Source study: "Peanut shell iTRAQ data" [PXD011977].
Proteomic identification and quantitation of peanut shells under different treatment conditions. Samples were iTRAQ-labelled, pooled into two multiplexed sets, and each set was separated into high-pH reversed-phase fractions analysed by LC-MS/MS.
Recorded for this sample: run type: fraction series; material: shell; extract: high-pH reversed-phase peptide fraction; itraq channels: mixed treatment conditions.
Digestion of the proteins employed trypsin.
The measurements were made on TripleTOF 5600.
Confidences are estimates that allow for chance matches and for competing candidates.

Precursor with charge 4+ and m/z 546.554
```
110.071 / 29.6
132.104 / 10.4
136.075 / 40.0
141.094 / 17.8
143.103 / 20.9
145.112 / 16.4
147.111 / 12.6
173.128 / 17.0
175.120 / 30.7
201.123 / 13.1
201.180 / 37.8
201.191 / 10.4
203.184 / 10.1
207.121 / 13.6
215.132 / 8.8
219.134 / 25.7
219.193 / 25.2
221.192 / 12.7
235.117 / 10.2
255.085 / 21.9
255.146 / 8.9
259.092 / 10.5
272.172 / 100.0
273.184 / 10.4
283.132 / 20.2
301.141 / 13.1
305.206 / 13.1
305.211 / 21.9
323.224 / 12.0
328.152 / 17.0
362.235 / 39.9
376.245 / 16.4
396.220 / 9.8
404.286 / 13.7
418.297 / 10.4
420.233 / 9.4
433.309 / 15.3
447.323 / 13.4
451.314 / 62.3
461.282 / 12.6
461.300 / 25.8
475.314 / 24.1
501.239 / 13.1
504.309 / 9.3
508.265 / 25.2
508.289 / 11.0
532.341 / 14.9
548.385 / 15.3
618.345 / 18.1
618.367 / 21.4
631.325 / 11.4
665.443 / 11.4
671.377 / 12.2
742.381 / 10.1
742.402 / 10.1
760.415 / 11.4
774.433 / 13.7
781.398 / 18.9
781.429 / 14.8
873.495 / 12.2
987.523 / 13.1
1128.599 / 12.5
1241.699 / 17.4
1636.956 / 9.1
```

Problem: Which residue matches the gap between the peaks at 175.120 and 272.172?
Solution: That is a gap of 97.052, so it matches proline (P) (residue mass 97.053).

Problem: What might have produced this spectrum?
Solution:
  (itraq8)-AQNYPHILVTAGLNDPR 99%

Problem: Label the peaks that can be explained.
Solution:
* 110.071 = Imm-H
* 136.075 = Imm-Y
* 175.120 = y1
* 255.146 = y2-NH3
* 272.172 = y2
* 305.211 = whole tag
* 376.245 = b1
* 461.282 = int(PHIL)
* 501.239 = y4
* 504.309 = b2
* 508.265 = b6++
* 618.345 = b3
* 742.381 = y7
* 774.433 = y14-H2O++
* 781.429 = b4
* 1128.599 = b7
* 1241.699 = b8

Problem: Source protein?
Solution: Prolyl endopeptidase (Ahy_B09g099617, A0A444XV98), residues 695 to 711; the same sequence is also encoded elsewhere (other genes: 3).

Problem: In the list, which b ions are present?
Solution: b1, b2, b3, b4, b6, b7 and b8.

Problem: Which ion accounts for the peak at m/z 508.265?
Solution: At m/z 508.265 the ion is b6++, which denotes the first 6 residues (AQNYPH), charge 2+.

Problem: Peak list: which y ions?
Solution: y1, y2, y4 and y7.